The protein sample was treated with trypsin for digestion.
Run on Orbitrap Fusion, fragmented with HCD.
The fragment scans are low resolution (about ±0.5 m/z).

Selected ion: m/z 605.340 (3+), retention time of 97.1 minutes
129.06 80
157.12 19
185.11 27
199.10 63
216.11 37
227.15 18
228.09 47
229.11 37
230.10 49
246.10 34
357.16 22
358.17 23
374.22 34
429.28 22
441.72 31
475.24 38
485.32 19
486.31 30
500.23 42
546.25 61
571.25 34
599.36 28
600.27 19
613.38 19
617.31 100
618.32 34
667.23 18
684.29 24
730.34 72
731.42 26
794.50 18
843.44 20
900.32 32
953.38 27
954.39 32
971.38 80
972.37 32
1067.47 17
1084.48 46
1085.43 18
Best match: SQGLNALSEAIIAATKQV
ID confidence: 0.99
PTMs: none
Monoisotopic mass: 1812.9945 Da
Measured neutral mass: 1812.998 Da
Annotation:
216.11	b2
228.09	y2-H2O
246.10	y2
357.16	y3-NH3
358.17	a4
374.22	y3
441.72	b9-H2O++
475.24	y4
486.31	b10++
500.23	b5
546.25	y5
571.25	b6
613.38	y12-H2O++
617.31	y6
618.32	y6 isotope
667.23	b7-NH3
684.29	b7
730.34	y7
731.42	y7 isotope
843.44	y8
900.32	b9
953.38	b10-H2O
971.38	b10
972.37	b10 isotope
1067.47	b11-NH3
1084.48	b11
1085.43	b11 isotope